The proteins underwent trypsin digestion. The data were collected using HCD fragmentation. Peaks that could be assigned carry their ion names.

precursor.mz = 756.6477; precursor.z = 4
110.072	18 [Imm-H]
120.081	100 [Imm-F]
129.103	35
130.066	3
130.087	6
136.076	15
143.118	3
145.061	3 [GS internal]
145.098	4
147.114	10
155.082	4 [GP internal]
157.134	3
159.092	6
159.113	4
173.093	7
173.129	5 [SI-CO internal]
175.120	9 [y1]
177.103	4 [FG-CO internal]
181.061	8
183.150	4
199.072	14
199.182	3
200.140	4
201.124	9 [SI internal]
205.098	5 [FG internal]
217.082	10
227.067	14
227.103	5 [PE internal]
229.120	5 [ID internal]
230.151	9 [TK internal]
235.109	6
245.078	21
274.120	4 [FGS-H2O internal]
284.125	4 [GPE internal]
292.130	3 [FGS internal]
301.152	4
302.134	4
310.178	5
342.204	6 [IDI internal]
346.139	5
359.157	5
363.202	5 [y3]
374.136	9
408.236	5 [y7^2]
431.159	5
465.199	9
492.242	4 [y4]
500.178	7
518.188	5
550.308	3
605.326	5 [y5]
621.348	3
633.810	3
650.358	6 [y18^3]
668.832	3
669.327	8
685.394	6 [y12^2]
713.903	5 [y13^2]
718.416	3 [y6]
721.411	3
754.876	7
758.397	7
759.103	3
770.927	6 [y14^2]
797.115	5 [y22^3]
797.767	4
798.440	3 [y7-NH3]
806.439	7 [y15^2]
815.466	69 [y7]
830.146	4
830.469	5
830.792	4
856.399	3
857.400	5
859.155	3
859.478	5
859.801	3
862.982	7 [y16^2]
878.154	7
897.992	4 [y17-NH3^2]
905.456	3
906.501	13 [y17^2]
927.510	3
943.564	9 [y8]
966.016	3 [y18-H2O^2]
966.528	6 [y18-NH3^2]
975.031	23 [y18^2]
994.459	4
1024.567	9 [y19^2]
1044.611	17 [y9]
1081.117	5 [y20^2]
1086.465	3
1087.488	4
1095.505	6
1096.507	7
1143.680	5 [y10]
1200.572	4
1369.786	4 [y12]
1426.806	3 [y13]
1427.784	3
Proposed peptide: DDFGSIDILVHSLANGPEVTKPLLETSR (prob. 99%)
Modifications: none
Monoisotopic mass: 3022.5611 Da
Explained intensity: 55%
Bond coverage: 19 of 27
Residues the ladder does not order: D1-I6, D7-I8, P17-E18, T26-S27